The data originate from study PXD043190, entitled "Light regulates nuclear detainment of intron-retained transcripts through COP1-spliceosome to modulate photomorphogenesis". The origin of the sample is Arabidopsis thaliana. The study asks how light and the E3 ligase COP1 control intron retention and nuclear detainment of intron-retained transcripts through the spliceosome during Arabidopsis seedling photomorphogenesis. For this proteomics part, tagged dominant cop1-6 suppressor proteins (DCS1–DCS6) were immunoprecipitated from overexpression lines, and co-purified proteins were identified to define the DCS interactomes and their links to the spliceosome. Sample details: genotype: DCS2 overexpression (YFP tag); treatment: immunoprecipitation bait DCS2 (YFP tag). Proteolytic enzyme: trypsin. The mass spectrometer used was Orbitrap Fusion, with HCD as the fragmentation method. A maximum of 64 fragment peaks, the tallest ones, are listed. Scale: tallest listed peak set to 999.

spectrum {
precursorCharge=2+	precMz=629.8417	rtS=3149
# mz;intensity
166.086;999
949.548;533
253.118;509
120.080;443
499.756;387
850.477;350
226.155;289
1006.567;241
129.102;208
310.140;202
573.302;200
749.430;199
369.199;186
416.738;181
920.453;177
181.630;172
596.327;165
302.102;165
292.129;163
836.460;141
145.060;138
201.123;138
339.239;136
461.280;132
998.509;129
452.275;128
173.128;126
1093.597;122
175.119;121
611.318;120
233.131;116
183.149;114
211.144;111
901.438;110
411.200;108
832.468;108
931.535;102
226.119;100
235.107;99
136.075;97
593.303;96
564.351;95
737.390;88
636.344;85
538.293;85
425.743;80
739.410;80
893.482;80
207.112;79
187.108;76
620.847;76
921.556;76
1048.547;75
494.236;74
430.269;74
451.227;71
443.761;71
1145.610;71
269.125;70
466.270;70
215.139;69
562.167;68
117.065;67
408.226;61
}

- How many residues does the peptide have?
  It contains 12 residues.

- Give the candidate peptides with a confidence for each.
  LPKPQGQTVGSF - secure, 99%

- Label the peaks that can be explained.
  internal GS-28 = 117.065; Imm-F = 120.080; internal GS = 145.060; y1 = 166.086; internal TV-28 = 173.128; a2 = 183.149; internal TV = 201.123; b2 = 211.144; internal PQ = 226.119; internal PK = 226.155; y2-18 = 235.107; y2 = 253.118; y3-18 = 292.129; y3 = 310.140; b3 = 339.239; internal PQGQ = 411.200; b8-18(2+) = 416.738; b8(2+) = 425.743; b9-18(2+) = 466.270; b11-18(2+) = 538.293; b5 = 564.351; y11(2+) = 573.302; internal PQGQTV = 611.318; internal PKPQGQ = 636.344; b7 = 749.430; b8-18 = 832.468; b8 = 850.477; y9 = 920.453; a9 = 921.556; b9-18 = 931.535; b9 = 949.548; b10 = 1006.567; y10 = 1048.547; b11 = 1093.597

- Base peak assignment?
  The peak at m/z 166.086 belongs to y1, i.e. the last residue (F), charge 1+.